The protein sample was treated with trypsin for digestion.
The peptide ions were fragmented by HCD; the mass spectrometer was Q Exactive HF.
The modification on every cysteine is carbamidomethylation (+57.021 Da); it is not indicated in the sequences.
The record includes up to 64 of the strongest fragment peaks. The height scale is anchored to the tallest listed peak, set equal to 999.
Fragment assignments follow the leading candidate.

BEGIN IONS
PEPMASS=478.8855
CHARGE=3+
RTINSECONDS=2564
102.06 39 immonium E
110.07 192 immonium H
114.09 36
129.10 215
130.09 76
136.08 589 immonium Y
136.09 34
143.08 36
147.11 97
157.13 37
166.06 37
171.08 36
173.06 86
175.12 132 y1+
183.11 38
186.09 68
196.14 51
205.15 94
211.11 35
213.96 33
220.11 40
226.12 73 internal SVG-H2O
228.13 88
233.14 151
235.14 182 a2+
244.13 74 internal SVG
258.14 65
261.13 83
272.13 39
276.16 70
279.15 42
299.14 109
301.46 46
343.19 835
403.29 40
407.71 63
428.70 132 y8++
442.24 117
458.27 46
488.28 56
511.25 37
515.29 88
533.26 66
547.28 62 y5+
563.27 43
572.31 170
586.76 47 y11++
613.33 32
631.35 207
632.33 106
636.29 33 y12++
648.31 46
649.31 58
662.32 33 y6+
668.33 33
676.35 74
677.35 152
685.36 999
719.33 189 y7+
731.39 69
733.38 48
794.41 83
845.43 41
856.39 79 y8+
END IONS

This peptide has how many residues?
Residue count: 13.

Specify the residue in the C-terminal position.
R, that is, arginine.

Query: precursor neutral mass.
1433.635 Da, the result of (m/z minus 1.00728) times 3.

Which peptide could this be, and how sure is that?
YVANMHGDESVGR
Conf.: 99%